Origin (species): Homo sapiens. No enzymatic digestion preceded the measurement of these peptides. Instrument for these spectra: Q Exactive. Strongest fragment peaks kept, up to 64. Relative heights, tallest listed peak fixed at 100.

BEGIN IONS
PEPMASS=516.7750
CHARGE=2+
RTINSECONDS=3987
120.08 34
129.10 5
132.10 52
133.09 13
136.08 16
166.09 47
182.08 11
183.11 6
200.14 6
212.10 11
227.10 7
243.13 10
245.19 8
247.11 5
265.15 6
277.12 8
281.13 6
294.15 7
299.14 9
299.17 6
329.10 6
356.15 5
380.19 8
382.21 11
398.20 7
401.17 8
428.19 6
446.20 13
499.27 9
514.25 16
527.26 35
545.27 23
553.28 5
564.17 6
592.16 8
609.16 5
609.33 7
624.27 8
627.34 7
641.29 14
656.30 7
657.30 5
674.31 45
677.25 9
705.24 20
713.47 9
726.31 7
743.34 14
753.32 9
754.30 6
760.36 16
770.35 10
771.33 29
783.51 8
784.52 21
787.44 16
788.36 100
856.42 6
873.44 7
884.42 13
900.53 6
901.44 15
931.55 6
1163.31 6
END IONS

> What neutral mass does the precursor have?
Subtract 1.00728 from the m/z and multiply the result by 2: 1031.535 Da.

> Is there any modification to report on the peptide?
No, there is none to report.

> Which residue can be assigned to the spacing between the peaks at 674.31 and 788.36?
Subtraction gives 114.05, which matches the residue mass of asparagine (N) (114.04).

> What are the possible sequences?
{"FPNSVENIL": "near certain"}

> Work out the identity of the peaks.
132.10 y1, 212.10 int(PN), 245.19 y2, 281.13 int(PNS-H2O), 299.14 int(PNS), 398.20 int(PNSV), 428.19 b4-H2O, 446.20 b4, 527.26 b5-H2O, 545.27 b5, 641.29 int(PNSVEN), 656.30 b6-H2O, 674.31 b6, 760.36 a7, 770.35 b7-H2O, 771.33 b7-NH3, 788.36 b7, 884.42 b8-NH3, 901.44 b8